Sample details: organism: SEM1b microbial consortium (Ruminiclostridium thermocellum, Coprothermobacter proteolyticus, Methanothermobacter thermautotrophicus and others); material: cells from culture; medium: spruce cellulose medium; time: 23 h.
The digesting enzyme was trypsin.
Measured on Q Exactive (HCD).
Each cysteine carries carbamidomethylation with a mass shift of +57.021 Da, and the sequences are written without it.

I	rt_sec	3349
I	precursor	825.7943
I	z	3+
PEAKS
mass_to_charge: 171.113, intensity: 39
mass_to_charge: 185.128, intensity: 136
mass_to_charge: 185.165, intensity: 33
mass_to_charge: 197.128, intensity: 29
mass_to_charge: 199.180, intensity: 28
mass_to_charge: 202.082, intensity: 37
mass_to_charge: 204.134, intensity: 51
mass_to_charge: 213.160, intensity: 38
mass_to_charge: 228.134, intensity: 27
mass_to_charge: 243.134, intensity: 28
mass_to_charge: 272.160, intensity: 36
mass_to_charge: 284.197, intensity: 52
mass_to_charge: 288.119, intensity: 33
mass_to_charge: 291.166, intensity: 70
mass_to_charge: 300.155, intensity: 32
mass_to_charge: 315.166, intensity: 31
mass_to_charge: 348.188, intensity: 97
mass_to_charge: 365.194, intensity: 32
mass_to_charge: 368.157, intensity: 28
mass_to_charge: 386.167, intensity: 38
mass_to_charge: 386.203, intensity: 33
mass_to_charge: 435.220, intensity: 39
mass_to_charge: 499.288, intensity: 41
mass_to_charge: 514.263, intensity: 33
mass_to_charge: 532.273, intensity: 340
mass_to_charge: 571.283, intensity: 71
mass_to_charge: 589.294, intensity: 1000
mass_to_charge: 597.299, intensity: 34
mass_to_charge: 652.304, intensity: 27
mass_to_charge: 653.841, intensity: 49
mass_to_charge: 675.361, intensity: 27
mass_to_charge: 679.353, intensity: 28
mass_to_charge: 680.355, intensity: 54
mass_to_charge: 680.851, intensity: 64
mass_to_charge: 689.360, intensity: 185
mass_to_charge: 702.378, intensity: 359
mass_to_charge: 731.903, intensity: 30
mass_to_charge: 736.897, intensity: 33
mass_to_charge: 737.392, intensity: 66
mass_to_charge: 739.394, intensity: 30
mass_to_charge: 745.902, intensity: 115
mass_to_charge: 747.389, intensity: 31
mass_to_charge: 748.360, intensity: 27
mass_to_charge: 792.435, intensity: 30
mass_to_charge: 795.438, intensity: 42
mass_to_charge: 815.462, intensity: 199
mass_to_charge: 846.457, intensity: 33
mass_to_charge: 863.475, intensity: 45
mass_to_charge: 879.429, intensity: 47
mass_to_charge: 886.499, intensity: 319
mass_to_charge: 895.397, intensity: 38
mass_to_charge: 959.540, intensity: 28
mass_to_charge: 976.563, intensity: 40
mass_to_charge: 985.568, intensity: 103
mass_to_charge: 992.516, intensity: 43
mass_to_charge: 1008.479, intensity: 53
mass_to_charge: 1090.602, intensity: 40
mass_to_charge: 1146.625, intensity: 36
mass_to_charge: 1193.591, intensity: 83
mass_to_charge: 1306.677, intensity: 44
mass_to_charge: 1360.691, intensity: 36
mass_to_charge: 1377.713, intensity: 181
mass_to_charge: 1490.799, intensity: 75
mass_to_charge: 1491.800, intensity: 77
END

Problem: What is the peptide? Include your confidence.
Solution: ALSNINLHINTGELVALLGPSGSGK - 99%

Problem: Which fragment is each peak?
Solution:
- 204.134: y2
- 291.166: y3
- 348.188: y4
- 435.220: y5
- 532.273: y6
- 589.294: y7
- 702.378: y8
- 815.462: y9
- 886.499: y10
- 985.568: y11
- 185.128: b2
- 272.160: b3
- 386.203: b4
- 499.288: b5
- 863.475: b8
- 976.563: b9
- 1090.602: b10
- 1377.713: b13
- 689.360: b13^2
- 1490.799: b14
- 745.902: b14^2
- 795.438: b15^2
- 514.263: y6-H2O
- 571.283: y7-H2O
- 959.540: b9-NH3
- 1360.691: b13-NH3
- 680.355: b13-H2O^2
- 680.851: b13-NH3^2
- 736.897: b14-H2O^2
- 737.392: b14-NH3^2
- 171.113: VA internal
- 185.165: LV-CO internal
- 202.082: SN internal
- 213.160: LV internal
- 228.134: NI internal
- 243.134: EL internal
- 284.197: LVA internal
- 288.119: TGE internal
- 300.155: GEL internal
- 315.166: LSN internal
- 365.194: NLH internal
- 386.167: PSGSG internal
- 1491.800: b14 13C